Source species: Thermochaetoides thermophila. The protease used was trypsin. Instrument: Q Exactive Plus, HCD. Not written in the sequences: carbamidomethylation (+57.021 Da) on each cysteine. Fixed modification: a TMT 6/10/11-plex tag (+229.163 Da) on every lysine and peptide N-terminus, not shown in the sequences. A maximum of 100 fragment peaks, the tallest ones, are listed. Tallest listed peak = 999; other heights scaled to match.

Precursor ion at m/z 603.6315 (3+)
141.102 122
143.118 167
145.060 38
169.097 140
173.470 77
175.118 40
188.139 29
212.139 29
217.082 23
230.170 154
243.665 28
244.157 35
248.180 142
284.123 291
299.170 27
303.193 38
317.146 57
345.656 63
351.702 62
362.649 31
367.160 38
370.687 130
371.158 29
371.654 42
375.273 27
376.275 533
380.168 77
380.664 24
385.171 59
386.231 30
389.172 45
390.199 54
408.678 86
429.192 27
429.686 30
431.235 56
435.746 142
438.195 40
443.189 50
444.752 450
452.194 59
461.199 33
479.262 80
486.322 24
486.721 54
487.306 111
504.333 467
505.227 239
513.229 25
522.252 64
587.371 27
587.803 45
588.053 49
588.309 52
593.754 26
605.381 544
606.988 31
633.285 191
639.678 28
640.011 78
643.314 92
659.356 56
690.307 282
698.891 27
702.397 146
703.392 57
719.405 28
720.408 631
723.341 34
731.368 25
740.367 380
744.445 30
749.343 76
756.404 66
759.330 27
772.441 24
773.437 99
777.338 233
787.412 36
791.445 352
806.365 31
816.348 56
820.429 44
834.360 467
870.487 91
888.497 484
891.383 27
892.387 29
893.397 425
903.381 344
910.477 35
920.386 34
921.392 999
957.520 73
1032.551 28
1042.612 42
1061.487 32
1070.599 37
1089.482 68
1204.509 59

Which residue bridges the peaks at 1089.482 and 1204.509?
Spacing 115.027 -> aspartate (D), residue mass 115.027.

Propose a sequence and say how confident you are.
1. CDQGSGSPADTQK (confidence 99%)

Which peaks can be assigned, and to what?
921.392 [b(7)] | 720.408 [y(4)] | 605.381 [y(3)] | 376.275 [y(1)] | 888.497 [y(6)] | 504.333 [y(2)] | 834.360 [b(6)] | 444.752 [y(6)(2+)] | 893.397 [a(7)] | 791.445 [y(5)] | 903.381 [b(7)-H2O] | 284.123 [int PAD] | 690.307 [b(4)] | 505.227 [b(2)] | 777.338 [b(5)] | 633.285 [b(3)] | 230.170 [cleaved tag] | 702.397 [y(4)-H2O] | 435.746 [y(6)-H2O(2+)] | 169.097 [int PA] | 141.102 [int PA-CO] | 487.306 [y(2)-NH3] | 773.437 [y(5)-H2O] | 870.487 [y(6)-H2O] | 479.262 [y(7)-H2O(2+)] | 749.343 [a(5)] | 957.520 [y(7)-H2O] | 1089.482 [b(9)] | 351.702 [y(4)-H2O(2+)] | 1204.509 [b(10)] | 385.171 [int PADT] | 816.348 [b(6)-H2O] | 390.199 [b(1)] | 303.193 [y(3)(2+)] | 145.060 [int GS] | 244.157 [y(2)-NH3(2+)] | 1061.487 [a(9)] | 806.365 [a(6)] | 371.158 [int SPAD] | 1032.551 [y(8)] | 759.330 [b(5)-H2O] | 587.371 [y(3)-H2O] | 513.229 [int PADTQ] | 486.322 [y(2)-H2O] | 217.082 [int DT]